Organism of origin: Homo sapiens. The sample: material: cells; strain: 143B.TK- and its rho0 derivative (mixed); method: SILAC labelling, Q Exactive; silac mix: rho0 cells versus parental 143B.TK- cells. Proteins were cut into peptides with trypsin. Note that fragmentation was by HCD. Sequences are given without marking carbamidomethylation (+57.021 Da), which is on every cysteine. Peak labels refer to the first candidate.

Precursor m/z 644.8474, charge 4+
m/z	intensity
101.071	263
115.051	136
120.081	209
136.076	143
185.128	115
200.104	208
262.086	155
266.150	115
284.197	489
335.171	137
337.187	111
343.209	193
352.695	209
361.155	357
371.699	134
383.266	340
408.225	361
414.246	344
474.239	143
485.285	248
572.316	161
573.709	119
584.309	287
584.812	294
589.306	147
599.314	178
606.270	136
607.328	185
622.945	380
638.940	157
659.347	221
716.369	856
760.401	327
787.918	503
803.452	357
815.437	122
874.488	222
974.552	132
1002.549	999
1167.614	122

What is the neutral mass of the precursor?
Mass (neutral) 2575.360 Da, computed as (m/z − 1.00728) × 4.

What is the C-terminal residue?
Arginine, R.

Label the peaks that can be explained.
101.07	imm(Q)
115.05	b1+
200.10	int(AQ)
266.15	int(PAP)
337.19	int(PPAA)
343.21	y3+
352.70	b7++
408.23	y9++
414.25	y4+
485.29	y5+
572.32	y6+
584.31	y13++
584.81	y13++ iso1
607.33	b6+
659.35	y7+
716.37	y8+
787.92	y18++
803.45	b8+
815.44	y9+
874.49	b9+
974.55	a10+
1002.55	b10+
1167.61	y13+

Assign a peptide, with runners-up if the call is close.
(+43.01)-AAPRPAPVAQPPAAAPPSAVGSSAAAPR (firm)

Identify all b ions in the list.
b1, b6, b7, b8, b9 and b10.